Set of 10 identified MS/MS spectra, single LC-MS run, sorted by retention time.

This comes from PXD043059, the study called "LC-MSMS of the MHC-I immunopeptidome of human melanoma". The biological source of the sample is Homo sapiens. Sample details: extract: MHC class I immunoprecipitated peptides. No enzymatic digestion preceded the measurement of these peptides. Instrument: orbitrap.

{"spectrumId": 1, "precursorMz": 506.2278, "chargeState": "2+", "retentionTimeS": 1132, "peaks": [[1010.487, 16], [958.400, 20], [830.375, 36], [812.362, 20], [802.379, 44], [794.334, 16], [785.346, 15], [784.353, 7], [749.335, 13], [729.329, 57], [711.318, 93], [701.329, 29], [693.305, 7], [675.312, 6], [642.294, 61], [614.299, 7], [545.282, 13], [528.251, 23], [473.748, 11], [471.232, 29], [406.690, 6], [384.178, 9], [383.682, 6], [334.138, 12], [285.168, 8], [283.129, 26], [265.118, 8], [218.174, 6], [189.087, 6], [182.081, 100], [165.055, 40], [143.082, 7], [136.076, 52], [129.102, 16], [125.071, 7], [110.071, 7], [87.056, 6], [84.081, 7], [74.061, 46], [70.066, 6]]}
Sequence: RQGEGNSTY
Confidence in the match: high
Protein: DnaJ homolog subfamily C member 18 (DNAJC18, Q9H819)
Residues: 58-66
Fragment annotation: {"182.081": "y1", "283.129": "y2", "285.168": "b2", "471.232": "b4", "528.251": "b5", "642.294": "b6", "729.329": "b7", "830.375": "b8", "265.118": "y2-H2O", "711.318": "b7-H2O", "812.362": "b8-H2O", "406.690": "b8-H2O 2+", "614.299": "a6", "701.329": "a7", "802.379": "a8", "189.087": "internal ST", "74.061": "immonium T", "87.056": "immonium N", "136.076": "immonium Y"}

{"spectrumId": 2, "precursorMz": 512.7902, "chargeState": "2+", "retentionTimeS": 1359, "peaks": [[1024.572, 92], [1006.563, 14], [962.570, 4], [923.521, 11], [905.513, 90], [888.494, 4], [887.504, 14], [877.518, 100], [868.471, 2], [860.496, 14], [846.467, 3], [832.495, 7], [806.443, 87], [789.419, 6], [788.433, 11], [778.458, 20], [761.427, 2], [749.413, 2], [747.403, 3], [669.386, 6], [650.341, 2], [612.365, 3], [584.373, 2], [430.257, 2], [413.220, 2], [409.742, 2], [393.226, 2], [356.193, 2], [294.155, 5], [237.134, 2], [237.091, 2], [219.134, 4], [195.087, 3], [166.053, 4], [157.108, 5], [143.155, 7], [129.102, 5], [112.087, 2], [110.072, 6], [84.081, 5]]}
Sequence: RPMKVGHVT
Confidence in the match: high
Protein: RNA-binding protein 39 (RBM39, Q14498)
Residues: 319-327
Fragment annotation: {"219.134": "y2", "356.193": "y3", "868.471": "y8", "612.365": "b5", "669.386": "b6", "806.443": "b7", "905.513": "b8", "237.134": "b2-NH3", "788.433": "b7-H2O", "789.419": "b7-NH3", "887.504": "b8-H2O", "888.494": "b8-NH3", "584.373": "a5", "877.518": "a8", "1024.572": "precursor", "195.087": "internal GH", "294.155": "internal VGH", "393.226": "internal VGHV", "650.341": "internal PMKVGH", "84.081": "immonium K-NH3", "110.072": "immonium H", "112.087": "immonium R-NH3"}

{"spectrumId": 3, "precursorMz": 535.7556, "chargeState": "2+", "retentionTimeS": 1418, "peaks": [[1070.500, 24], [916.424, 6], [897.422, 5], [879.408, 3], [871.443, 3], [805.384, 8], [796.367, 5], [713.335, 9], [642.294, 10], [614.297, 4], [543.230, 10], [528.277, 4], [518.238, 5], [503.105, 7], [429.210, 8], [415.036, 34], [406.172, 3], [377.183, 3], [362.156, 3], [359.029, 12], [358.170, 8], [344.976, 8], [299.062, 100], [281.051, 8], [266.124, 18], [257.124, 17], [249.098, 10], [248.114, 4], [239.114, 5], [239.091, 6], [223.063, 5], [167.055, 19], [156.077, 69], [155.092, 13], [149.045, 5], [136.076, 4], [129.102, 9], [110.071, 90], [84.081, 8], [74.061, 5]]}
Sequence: HQNYVATTH
Confidence in the match: high
Protein: Nuclear receptor subfamily 4 group A member 2 (NR4A2, P43354)
Residues: 153-161
Fragment annotation: {"156.077": "y1", "257.124": "y2", "358.170": "y3", "429.210": "y4", "528.277": "y5", "805.384": "y7", "266.124": "b2", "543.230": "b4", "642.294": "b5", "713.335": "b6", "239.114": "y2-H2O", "916.424": "y8-NH3", "248.114": "b2-H2O", "249.098": "b2-NH3", "362.156": "b3-H2O", "796.367": "b7-H2O", "897.422": "b8-H2O", "1070.500": "precursor", "377.183": "internal NYV", "406.172": "internal QNY", "74.061": "immonium T", "110.071": "immonium H", "136.076": "immonium Y"}

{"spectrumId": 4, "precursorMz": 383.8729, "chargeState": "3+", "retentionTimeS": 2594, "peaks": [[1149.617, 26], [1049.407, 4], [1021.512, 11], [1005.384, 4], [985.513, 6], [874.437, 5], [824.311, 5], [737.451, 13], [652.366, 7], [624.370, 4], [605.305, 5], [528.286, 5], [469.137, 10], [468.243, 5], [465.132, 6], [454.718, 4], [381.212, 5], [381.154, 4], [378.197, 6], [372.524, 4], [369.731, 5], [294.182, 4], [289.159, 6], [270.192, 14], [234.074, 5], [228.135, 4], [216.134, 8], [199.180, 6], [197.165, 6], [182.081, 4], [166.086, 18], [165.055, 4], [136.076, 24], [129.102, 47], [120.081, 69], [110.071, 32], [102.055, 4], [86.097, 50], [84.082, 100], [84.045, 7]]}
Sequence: KLNEHFSKF
Confidence in the match: high
Protein: RNA-binding protein 27 (RBM27, Q9P2N5)
Residues: 616-624
Fragment annotation: {"166.086": "y1", "294.182": "y2", "381.212": "y3", "528.286": "y4", "454.718": "y7 2+", "1021.512": "y8", "468.243": "b4-NH3", "605.305": "b5-NH3", "378.197": "precursor-NH3 3+", "381.154": "internal NEH", "84.045": "immonium E-H2O", "84.082": "immonium K-NH3", "86.097": "immonium L/I", "102.055": "immonium E", "110.071": "immonium H", "120.081": "immonium F"}

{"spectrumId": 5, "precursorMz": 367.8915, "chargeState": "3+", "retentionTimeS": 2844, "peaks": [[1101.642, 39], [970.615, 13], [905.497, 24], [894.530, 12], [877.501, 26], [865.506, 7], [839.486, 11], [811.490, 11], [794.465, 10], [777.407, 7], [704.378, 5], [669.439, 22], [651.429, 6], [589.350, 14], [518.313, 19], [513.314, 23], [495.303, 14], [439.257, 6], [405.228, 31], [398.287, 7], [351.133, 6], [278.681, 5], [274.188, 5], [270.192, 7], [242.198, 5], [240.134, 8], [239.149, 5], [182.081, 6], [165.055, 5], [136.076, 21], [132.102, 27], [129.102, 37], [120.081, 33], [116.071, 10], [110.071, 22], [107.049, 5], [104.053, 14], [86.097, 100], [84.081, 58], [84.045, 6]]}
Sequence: RLKDALVRM
Confidence in the match: high
Protein: Dynactin subunit 1 (DCTN1, Q14203)
Residues: 369-377
Fragment annotation: {"405.228": "y3", "518.313": "y4", "589.350": "y5", "704.378": "y6", "270.192": "b2", "398.287": "b3", "513.314": "b4", "495.303": "b4-H2O", "242.198": "a2", "84.081": "immonium K-NH3", "86.097": "immonium L/I", "104.053": "immonium M"}

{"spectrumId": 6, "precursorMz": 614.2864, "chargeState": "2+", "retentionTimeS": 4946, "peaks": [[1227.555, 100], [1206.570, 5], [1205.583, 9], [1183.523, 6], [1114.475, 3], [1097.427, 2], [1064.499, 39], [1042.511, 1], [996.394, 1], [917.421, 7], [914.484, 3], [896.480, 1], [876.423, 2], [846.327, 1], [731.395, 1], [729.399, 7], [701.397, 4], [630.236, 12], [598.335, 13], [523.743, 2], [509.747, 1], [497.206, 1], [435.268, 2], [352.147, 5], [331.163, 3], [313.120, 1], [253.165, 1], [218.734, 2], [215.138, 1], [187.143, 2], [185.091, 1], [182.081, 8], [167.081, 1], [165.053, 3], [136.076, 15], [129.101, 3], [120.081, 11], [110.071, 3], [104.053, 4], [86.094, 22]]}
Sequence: YSTDYYRLF
Confidence in the match: fairly high
Protein: NT-3 growth factor receptor (NTRK3, Q16288)
Residues: 705-713
Fragment annotation: {"435.268": "y3", "598.335": "y4", "876.423": "y6", "1064.499": "y8", "352.147": "b3", "630.236": "b5", "523.743": "y8-H2O 2+", "1227.555": "precursor", "86.094": "immonium L/I", "120.081": "immonium F", "136.076": "immonium Y"}

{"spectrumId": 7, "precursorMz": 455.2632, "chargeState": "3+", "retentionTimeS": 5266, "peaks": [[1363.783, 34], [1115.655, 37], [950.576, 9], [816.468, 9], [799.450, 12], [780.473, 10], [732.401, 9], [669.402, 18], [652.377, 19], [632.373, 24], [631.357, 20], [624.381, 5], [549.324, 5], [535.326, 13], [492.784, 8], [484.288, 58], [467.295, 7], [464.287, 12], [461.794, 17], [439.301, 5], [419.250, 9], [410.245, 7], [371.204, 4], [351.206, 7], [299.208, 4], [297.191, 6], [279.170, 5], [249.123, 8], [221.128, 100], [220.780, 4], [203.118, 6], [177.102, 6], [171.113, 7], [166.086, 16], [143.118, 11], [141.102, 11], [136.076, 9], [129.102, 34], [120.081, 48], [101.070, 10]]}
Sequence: TFLRVDPAKGLF
Confidence in the match: high
Protein: U5 small nuclear ribonucleoprotein 200 kDa helicase (SNRNP200, O75643)
Residues: 663-674
Fragment annotation: {"166.086": "y1", "279.170": "y2", "464.287": "y4", "535.326": "y5", "632.373": "y6", "1115.655": "y10", "249.123": "b2", "732.401": "b6", "492.784": "y9-H2O 2+", "549.324": "y10-H2O 2+", "221.128": "a2", "143.118": "internal GL-CO", "171.113": "internal GL", "297.191": "internal PAK", "299.208": "internal KGL", "371.204": "internal RVD", "467.295": "internal PAKGL", "484.288": "internal LRVD", "120.081": "immonium F"}

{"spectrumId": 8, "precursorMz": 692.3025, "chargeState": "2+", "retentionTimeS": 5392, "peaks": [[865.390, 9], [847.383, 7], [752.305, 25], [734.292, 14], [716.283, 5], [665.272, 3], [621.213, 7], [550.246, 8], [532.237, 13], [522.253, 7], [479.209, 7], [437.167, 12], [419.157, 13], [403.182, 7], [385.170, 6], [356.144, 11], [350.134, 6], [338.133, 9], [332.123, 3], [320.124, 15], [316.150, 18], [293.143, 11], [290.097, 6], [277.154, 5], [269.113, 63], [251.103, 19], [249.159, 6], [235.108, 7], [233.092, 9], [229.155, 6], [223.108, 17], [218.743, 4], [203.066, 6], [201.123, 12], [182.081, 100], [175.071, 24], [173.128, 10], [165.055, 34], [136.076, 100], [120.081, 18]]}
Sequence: LSDSFSDLYSSY
Confidence in the match: high
Protein: Nucleoporin NDC1 (NDC1, Q9BTX1)
Residues: 58-69
Fragment annotation: {"182.081": "y1", "269.113": "y2", "356.144": "y3", "201.123": "b2", "316.150": "b3", "403.182": "b4", "550.246": "b5", "752.305": "b7", "865.390": "b8", "251.103": "y2-H2O", "338.133": "y3-H2O", "385.170": "b4-H2O", "532.237": "b5-H2O", "734.292": "b7-H2O", "847.383": "b8-H2O", "173.128": "a2", "522.253": "a5", "175.071": "internal SS", "203.066": "internal SD", "235.108": "internal SF", "249.159": "internal LY-CO", "277.154": "internal LY", "290.097": "internal SDS", "332.123": "internal DSF-H2O", "350.134": "internal DSF", "437.167": "internal SDSF", "120.081": "immonium F", "136.076": "immonium Y"}

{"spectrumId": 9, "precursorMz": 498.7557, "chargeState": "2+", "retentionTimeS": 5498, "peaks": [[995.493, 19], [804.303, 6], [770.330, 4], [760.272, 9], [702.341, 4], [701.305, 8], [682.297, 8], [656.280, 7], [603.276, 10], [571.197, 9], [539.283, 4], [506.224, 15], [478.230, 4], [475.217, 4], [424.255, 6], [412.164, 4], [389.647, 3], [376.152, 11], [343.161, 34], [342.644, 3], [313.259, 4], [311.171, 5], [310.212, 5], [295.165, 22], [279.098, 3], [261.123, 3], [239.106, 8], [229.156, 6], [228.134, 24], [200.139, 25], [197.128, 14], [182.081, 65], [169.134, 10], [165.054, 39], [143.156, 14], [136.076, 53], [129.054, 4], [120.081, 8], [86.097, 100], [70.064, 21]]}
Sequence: NIDYPVLY
Confidence in the match: high
Protein: E3 SUMO-protein ligase PIAS4 (PIAS4, Q8N2W9)
Residues: 105-112
Fragment annotation: {"182.081": "y1", "295.165": "y2", "228.134": "b2", "343.161": "b3", "506.224": "b4", "603.276": "b5", "702.341": "b6", "200.139": "a2", "478.230": "a4", "169.134": "internal PV-CO", "197.128": "internal PV", "261.123": "internal YP", "279.098": "internal DY", "310.212": "internal PVL", "376.152": "internal DYP", "475.217": "internal DYPV", "70.064": "immonium P", "86.097": "immonium L/I", "136.076": "immonium Y"}

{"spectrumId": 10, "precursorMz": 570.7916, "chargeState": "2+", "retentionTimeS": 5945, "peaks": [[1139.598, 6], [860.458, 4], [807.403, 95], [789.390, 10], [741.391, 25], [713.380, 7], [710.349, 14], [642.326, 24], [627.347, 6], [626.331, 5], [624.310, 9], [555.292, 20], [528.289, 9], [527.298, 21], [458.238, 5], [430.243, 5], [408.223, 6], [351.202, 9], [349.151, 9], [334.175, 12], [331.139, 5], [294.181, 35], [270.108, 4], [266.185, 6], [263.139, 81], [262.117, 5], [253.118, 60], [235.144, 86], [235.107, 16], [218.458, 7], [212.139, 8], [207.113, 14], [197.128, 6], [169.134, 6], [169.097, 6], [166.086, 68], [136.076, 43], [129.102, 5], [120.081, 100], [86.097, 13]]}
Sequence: VYAPPVGGFSF
Confidence in the match: high
Protein: Proteasome subunit beta type-7 (PSMB7, Q99436)
Residues: 6-16
Fragment annotation: {"166.086": "y1", "253.118": "y2", "710.349": "y7", "807.403": "y8", "263.139": "b2", "334.175": "b3", "627.347": "b6", "741.391": "b8", "235.107": "y2-H2O", "789.390": "y8-H2O", "235.144": "a2", "169.097": "internal AP", "169.134": "internal PV-CO", "197.128": "internal PV", "262.117": "internal GGF", "294.181": "internal PPV", "349.151": "internal GGFS", "351.202": "internal PPVG", "408.223": "internal PPVGG", "458.238": "internal PVGGF", "555.292": "internal PPVGGF", "120.081": "immonium F", "136.076": "immonium Y"}